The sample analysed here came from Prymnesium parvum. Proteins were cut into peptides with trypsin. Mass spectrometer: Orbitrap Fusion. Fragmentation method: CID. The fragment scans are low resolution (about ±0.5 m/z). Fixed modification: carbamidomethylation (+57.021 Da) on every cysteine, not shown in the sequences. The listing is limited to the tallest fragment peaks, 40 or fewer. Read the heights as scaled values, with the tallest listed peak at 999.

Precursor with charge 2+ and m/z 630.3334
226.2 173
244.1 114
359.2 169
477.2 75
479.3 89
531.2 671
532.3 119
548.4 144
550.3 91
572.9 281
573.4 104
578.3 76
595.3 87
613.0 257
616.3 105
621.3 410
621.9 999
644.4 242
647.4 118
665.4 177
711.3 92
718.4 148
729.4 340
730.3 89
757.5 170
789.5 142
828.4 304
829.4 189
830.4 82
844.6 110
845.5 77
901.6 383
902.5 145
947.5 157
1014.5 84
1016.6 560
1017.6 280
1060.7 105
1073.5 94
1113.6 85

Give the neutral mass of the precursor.
The neutral mass is 1258.652 Da, from (m/z − 1.00728) × 2.

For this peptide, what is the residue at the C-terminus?
Lysine, symbol K.

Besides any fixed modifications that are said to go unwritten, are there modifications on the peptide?
Nope.

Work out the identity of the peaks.
531.2 [y5], 644.4 [y6 +L], 757.5 [y7 +L], 844.6 [y8 +S], 901.6 [y9 +G], 1016.6 [y10 +D], 572.9 [y11++ +K], 244.1 [b2 +DK], 359.2 [b3 +D], 616.3 [b6 +GSL], 729.4 [b7 +L], 479.3 [b9++ +PM], 1014.5 [b10 +G], 1113.6 [b11 +V], 226.2 [b2-H2O], 711.3 [b7-H2O], 621.3 [parent-H2O++], 532.3 [y5 13C], 730.3 [b7 13C], 902.5 [y9 13C], 1017.6 [y10 13C]

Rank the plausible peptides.
1) DKDGSLLPMGVK - 99%

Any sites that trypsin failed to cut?
It contains 1, located after K2.

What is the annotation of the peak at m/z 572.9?
m/z 572.9, ion y11++, the last 11 residues (KDGSLLPMGVK), charge 2+.

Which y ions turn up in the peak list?
y5, y6, y7, y8, y9, y10 and y11.